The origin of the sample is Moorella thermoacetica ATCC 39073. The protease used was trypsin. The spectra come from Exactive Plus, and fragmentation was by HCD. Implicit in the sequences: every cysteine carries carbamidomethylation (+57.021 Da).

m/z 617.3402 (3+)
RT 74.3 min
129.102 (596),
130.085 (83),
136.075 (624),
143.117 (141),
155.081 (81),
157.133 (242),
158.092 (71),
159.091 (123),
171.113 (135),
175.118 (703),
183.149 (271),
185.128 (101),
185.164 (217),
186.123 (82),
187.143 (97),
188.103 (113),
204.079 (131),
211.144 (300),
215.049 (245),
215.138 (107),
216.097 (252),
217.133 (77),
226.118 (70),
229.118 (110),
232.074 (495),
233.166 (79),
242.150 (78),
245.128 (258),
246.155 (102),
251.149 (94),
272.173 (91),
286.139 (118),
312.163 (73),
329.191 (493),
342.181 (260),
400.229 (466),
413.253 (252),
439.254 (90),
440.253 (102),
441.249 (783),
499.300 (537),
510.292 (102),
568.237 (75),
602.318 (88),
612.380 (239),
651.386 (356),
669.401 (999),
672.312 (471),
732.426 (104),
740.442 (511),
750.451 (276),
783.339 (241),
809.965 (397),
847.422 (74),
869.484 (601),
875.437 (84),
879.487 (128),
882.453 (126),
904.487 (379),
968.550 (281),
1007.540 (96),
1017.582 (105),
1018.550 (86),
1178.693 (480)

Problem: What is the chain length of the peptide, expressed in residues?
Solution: A total of 18 residues.

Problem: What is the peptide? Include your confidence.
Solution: ACPPFVPLVEAGIVAGPR (confidence 0.99)

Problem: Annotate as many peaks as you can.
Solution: internal GI-CO = 143.117 | internal GP = 155.081 | y1-NH3 = 158.092 | internal GI = 171.113 | y1 = 175.118 | internal PL-CO = 183.149 | a2 = 204.079 | internal PL = 211.144 | internal PF-CO = 217.133 | internal AGP = 226.118 | internal VE = 229.118 | b2 = 232.074 | internal AGI = 242.150 | internal PF = 245.128 | y2 = 272.173 | y3-NH3 = 312.163 | y3 = 329.191 | internal PPF = 342.181 | y4 = 400.229 | internal PLVE = 439.254 | internal PPFV = 441.249 | y5 = 499.300 | internal PLVEA = 510.292 | y6 = 612.380 | internal PPFVPL = 651.386 | y7 = 669.401 | b6 = 672.312 | y8 = 740.442 | y16++ = 809.965 | y9 = 869.484 | b8 = 882.453 | y10 = 968.550 | y12 = 1178.693